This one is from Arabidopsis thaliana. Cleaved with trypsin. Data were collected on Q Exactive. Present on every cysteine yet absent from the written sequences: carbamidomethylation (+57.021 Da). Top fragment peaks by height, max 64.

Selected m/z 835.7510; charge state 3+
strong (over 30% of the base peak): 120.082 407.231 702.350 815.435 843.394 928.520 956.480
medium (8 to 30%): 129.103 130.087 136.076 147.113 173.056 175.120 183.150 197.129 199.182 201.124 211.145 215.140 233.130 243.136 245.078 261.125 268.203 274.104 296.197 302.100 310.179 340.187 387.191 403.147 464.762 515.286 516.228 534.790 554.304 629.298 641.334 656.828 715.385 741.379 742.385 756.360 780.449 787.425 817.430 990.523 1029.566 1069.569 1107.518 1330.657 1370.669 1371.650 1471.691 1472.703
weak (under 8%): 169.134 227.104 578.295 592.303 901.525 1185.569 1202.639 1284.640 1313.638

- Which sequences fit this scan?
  {"[Acetyl]-M[Oxidation]LVYQDLLTGDELLSDSFPYK": "fairly confident"}

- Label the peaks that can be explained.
  120.082 = Imm-F | 129.103 = y1-H2O | 130.087 = y1-NH3 | 136.076 = Imm-Y | 147.113 = y1 | 274.104 = internal-TGD | 302.100 = internal-GDE | 310.179 = y2 | 387.191 = internal-LTGD | 403.147 = internal-TGDE | 407.231 = y3 | 554.304 = y4 | 641.334 = y5 | 756.360 = y6 | 843.394 = y7 | 956.480 = y8 | 1069.569 = y9 | 1313.638 = y11 | 1370.669 = y12 | 1471.691 = y13 | 1472.703 = y13 isotope

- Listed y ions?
  y1, y2, y3, y4, y5, y6, y7, y8, y9, y11, y12 and y13.